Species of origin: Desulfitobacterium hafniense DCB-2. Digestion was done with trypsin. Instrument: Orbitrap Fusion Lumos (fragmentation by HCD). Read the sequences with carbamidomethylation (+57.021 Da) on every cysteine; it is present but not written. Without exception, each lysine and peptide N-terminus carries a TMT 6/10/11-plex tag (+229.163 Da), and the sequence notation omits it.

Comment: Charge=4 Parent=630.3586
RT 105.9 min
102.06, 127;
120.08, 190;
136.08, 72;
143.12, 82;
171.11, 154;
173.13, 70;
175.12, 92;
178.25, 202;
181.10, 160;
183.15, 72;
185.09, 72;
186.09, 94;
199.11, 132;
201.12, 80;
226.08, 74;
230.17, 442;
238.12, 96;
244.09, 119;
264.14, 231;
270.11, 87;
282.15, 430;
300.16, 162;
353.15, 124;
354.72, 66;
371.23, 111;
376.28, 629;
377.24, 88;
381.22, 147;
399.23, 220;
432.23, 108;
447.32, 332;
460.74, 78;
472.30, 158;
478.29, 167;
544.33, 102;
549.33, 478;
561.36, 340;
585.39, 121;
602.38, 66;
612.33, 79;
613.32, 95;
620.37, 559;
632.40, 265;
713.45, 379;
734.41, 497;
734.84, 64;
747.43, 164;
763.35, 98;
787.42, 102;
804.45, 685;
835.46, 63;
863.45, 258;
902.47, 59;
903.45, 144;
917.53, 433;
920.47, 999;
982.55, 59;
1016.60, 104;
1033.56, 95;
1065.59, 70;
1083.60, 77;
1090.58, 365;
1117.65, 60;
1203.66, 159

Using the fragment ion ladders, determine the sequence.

With m/z 630.3586 and charge 4+, the precursor has a neutral mass of 2517.405 Da.

Stepping through the y ions from the C-terminus, beginning from water plus a proton (19.018):
y1 376.28: +357.26 = K(+229.16)
y2 447.32: +71.04 = A
y3 561.36: +114.04 = N
y4 632.40: +71.04 = A
y5 747.43: +115.03 = D
y6 804.45: +57.02 = G
y7 917.53: +113.08 = L/I
y8 1016.60: +99.07 = V
y9 1117.65: +101.05 = T
Delta (MH+ - last y): 1400.76 = residues left unassigned

The b series goes from the N-terminus, and its starting value is a proton (1.007):
b1 377.24: +376.23 = F with the terminal +229.16
b2 478.29: +101.05 = T
b3 549.33: +71.04 = A
b4 620.37: +71.04 = A
b5 734.41: +114.04 = N
b6 863.45: +129.04 = E
b7 920.47: +57.02 = G
b8 1033.56: +113.09 = L/I
b9 1090.58: +57.02 = G
b10 1203.66: +113.08 = L/I

Between the cleavages of b 1203.66 and y 1117.65, by the precursor mass: 198.11 = a gap, perhaps P + T

Combined: FTAANEGLGL[198.11]TVLGDANAK. These steps give only the mass of each gap. L stands for leucine or isoleucine, which have the same mass.

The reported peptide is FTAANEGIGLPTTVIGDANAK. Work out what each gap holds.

PT accounts for the 198.11 gap (calc. 198.100).
Calculated mass 2517.384 Da; observed 2517.405 Da.

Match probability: 99%
Fragment assignments: 102.06 = E immonium; 120.08 = F immonium; 143.12 = GI-CO internal; 171.11 = GI internal; 173.13 = TV-CO internal; 181.10 = PT-H2O internal; 186.09 = AN internal; 199.11 = PT internal; 201.12 = TV internal; 226.08 = NE-H2O internal; 230.17 = intact tag; 244.09 = NE internal; 282.15 = EGI-H2O internal; 300.16 = EGI internal; 371.23 = TVIG internal; 376.28 = y1; 377.24 = b1; 399.23 = PTTV internal; 447.32 = y2; 478.29 = b2; 544.33 = y3-NH3; 549.33 = b3; 561.36 = y3; 620.37 = b4; 632.40 = y4; 734.41 = b5; 747.43 = y5; 787.42 = y6-NH3; 804.45 = y6; 835.46 = a6; 863.45 = b6; 902.47 = b7-H2O; 903.45 = b7-NH3; 917.53 = y7; 920.47 = b7; 1016.60 = y8; 1033.56 = b8; 1090.58 = b9; 1117.65 = y9; 1203.66 = b10